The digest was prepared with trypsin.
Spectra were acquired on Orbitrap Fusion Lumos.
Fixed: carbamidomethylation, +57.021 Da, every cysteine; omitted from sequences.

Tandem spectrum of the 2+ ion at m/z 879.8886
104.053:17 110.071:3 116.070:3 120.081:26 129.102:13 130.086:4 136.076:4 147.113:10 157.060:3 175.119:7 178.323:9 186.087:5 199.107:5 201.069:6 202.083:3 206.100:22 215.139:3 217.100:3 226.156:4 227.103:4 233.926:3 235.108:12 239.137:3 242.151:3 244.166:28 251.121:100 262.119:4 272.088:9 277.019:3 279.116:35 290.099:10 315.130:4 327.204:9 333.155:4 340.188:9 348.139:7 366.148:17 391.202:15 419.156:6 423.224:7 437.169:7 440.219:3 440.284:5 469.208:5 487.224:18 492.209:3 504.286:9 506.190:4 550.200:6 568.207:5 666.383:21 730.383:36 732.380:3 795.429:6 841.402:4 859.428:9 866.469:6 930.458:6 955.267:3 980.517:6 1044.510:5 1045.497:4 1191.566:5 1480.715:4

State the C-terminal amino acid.
Lysine, i.e. K.

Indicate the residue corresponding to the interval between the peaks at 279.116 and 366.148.
The two peaks differ by 87.032; this matches serine (S), residue mass 87.032.

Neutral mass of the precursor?
(m/z − 1.00728) × 2 = 1757.763 Da.

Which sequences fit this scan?
1. MFSSDFNAEPELM[+15.9949]PK, probability 0.99

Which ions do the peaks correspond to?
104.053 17 imm M
110.071 3 none
116.070 3 none
120.081 26 imm F
129.102 13 y1-H2O
130.086 4 y1-NH3
136.076 4 none
147.113 10 y1
157.060 3 none
175.119 7 none
178.323 9 none
186.087 5 internal-NA
199.107 5 internal-EP-CO
201.069 6 none
202.083 3 none
206.100 22 none
215.139 3 none
217.100 3 internal-FS-H2O
226.156 4 y2-H2O
227.103 4 internal-EP
233.926 3 none
235.108 12 internal-FS
239.137 3 none
242.151 3 none
244.166 28 y2
251.121 100 a2
262.119 4 internal-FN
272.088 9 internal-SSD-H2O
277.019 3 none
279.116 35 b2
290.099 10 internal-SSD
315.130 4 internal-NAE
327.204 9 y3-CH4SO
333.155 4 internal-FNA
340.188 9 internal-PEL
348.139 7 b3-H2O
366.148 17 b3
391.202 15 y3
419.156 6 none
423.224 7 none
437.169 7 internal-FSSD
440.219 3 none
440.284 5 y4-CH4SO
469.208 5 none
487.224 18 internal-PELM[+15.9949]
492.209 3 none
504.286 9 y4
506.190 4 none
550.200 6 b5-H2O
568.207 5 b5
666.383 21 y6-CH4SO
730.383 36 y6
732.380 3 none
795.429 6 y7-CH4SO
841.402 4 none
859.428 9 y7
866.469 6 none
930.458 6 y8
955.267 3 none
980.517 6 none
1044.510 5 y9
1045.497 4 none
1191.566 5 y10
1480.715 4 none

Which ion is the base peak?
m/z: 251.121 | Ion: a2 | Description: the first 2 residues (MF), charge 1+, minus CO

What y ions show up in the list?
y1, y2, y3, y4, y6, y7, y8, y9 and y10.

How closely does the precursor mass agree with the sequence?
Theoretical m/z 879.8893; mass error -0.8 ppm.

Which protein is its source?
Inner centromere protein A (incenp-a, O13024), residues 43 to 57; it is shared, with other genes numbering 6.